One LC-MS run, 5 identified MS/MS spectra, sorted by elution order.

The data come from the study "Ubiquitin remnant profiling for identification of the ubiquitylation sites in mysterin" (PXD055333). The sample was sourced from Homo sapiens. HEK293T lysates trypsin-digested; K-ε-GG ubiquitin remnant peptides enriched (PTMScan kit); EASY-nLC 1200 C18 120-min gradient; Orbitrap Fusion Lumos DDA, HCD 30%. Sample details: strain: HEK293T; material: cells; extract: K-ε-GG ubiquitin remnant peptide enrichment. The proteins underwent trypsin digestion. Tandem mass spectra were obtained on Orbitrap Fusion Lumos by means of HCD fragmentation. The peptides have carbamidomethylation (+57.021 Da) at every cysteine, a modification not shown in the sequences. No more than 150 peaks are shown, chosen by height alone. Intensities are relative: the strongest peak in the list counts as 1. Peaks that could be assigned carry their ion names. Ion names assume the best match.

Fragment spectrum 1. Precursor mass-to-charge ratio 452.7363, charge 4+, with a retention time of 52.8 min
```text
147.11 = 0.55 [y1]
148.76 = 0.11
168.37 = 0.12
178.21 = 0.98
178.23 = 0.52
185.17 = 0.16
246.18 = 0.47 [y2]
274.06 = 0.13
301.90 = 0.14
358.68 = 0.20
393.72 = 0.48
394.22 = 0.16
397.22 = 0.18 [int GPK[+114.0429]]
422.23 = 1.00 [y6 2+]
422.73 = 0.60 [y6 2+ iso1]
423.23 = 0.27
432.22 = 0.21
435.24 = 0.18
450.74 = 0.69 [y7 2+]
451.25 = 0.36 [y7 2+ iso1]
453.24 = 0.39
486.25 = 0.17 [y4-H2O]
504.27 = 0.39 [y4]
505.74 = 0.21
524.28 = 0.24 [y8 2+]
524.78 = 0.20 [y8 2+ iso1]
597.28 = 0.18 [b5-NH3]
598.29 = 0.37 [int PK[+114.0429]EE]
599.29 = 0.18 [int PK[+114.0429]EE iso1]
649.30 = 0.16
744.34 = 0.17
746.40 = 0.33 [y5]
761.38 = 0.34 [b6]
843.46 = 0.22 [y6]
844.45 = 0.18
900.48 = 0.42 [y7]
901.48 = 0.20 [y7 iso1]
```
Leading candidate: LKEENFFGPK[+114.0429]EEVK
Probability correct: 99%
Formula: C82H126N20O26 | Precursor error: +0.5 ppm | Intensity explained: 60% | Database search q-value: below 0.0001 | Taxon: Homo sapiens | Measured neutral mass: 1806.916 Da

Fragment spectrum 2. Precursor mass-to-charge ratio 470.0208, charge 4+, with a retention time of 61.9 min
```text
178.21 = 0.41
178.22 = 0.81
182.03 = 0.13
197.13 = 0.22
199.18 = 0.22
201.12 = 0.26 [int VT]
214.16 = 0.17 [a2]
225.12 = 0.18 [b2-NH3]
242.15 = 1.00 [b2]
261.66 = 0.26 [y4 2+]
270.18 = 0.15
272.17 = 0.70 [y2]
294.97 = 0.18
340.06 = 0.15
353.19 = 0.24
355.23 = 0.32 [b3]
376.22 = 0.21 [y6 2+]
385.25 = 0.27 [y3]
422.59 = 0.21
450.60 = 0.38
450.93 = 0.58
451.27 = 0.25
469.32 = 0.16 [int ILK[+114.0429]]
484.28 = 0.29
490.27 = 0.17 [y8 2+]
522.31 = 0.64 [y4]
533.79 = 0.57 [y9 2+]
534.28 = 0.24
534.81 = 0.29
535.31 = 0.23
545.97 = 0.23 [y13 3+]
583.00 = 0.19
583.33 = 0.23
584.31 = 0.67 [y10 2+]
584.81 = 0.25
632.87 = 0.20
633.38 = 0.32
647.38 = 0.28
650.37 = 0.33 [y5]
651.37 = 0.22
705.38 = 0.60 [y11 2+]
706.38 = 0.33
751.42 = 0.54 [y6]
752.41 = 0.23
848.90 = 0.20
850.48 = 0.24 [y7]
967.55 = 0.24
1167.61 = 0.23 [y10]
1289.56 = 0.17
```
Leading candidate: IQILK[+114.0429]TSEVTQHLPR
Probability correct: 99%
Formula: C82H141N25O25 | Precursor error: +0.6 ppm | Intensity explained: 50% | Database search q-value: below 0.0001 | Taxon: Homo sapiens | Measured neutral mass: 1876.054 Da

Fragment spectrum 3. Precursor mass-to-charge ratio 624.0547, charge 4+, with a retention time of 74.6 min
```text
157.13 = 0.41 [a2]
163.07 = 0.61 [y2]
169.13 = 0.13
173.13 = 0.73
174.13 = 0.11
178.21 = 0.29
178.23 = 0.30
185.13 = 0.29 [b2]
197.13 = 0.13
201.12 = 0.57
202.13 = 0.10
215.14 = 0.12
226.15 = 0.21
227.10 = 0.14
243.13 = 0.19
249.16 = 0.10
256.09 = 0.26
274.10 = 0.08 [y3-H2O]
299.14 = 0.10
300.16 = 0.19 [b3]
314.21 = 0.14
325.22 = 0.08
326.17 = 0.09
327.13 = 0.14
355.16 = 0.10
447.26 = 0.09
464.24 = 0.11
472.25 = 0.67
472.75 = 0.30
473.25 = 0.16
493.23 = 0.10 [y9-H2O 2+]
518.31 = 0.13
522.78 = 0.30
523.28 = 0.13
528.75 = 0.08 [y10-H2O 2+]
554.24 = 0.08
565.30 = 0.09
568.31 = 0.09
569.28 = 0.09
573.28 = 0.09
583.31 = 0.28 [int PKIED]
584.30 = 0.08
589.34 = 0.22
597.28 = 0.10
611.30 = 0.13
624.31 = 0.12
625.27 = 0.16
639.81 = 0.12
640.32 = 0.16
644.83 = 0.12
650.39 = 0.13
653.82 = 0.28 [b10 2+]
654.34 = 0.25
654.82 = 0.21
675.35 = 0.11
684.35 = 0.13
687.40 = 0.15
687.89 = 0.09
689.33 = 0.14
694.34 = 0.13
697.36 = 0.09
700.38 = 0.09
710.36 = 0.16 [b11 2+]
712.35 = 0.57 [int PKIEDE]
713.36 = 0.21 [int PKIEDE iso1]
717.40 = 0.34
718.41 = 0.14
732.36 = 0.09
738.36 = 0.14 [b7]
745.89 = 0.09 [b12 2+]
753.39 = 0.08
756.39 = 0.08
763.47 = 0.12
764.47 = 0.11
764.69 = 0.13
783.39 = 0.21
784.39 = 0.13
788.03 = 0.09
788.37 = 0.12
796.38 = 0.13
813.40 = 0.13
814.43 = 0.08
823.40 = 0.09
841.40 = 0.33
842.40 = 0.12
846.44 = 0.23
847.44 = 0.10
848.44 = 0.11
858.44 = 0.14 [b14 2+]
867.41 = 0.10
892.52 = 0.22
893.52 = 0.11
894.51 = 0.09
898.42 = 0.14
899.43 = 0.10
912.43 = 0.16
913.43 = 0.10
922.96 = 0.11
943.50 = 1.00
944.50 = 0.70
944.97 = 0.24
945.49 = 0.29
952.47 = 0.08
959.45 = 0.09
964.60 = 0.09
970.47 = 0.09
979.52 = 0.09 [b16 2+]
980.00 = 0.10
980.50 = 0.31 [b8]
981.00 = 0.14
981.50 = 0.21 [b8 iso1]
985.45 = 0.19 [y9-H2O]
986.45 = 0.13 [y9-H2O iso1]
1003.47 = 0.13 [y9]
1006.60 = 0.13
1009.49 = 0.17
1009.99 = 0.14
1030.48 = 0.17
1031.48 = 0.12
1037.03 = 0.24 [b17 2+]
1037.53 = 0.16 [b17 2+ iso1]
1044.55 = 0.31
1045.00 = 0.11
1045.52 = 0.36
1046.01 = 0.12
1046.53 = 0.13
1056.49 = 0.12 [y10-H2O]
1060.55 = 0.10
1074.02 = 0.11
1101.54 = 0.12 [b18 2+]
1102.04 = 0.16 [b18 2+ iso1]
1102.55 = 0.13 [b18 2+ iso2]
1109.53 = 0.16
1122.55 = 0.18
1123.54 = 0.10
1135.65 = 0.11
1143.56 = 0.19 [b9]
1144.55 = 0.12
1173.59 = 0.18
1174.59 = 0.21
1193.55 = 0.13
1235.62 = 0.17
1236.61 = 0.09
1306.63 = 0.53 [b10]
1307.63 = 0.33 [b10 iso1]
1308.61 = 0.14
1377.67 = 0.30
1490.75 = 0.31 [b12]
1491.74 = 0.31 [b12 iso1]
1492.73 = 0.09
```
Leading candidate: IADMGHLK[+114.0429]YYLAPKIEDEEGS
Probability correct: 99%
Formula: C110H169N27O37S | Precursor error: +0.1 ppm | Intensity explained: 27% | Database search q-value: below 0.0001 | Taxon: Homo sapiens | Measured neutral mass: 2492.190 Da

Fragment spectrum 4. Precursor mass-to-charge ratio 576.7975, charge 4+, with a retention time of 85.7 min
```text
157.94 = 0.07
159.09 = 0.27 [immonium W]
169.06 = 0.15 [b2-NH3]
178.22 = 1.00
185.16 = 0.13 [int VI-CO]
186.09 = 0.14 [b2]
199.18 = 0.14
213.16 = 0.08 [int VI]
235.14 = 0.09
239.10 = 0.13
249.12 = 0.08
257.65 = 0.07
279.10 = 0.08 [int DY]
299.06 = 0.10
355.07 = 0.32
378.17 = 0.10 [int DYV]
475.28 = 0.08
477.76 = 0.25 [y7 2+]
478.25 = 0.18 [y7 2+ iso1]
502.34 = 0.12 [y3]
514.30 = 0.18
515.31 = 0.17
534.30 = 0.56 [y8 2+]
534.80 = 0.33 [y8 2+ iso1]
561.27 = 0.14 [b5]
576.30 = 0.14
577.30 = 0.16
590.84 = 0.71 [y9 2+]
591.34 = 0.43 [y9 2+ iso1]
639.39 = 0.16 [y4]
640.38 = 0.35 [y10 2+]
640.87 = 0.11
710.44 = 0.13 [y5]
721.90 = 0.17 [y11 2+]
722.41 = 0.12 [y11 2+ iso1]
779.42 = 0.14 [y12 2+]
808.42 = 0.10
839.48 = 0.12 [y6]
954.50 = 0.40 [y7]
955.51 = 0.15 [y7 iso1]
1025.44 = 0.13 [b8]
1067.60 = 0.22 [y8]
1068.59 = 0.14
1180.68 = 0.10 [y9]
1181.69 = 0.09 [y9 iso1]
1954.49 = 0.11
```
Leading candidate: GQEFVWDYVILDEAHK[+114.0429]IK
Probability correct: 98%
Formula: C107H158N26O31 | Precursor error: +1.0 ppm | Intensity explained: 65% | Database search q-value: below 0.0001 | Taxon: Homo sapiens | Measured neutral mass: 2303.161 Da

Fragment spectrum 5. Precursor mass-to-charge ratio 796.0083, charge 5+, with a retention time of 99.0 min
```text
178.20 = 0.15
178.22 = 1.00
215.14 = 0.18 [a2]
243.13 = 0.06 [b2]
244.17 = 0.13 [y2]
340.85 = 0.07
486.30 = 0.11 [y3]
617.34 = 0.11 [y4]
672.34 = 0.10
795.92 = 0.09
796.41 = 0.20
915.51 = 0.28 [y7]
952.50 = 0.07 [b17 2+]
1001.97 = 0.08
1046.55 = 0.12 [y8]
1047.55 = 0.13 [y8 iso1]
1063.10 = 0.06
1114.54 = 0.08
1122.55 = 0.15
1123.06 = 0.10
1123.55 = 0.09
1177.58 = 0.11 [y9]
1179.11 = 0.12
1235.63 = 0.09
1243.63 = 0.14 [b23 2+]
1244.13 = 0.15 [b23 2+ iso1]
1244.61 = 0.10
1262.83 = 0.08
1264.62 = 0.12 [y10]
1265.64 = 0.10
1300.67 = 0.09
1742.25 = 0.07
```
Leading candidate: EIIQDVTLHDLDVANARPQGGQDILSMMGQLMK[+114.0429]PK
Probability correct: 90%
Formula: C169H283N49O55S3 | Precursor error: +0.9 ppm | Intensity explained: 38% | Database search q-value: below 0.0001 | Taxon: Homo sapiens | Measured neutral mass: 3975.005 Da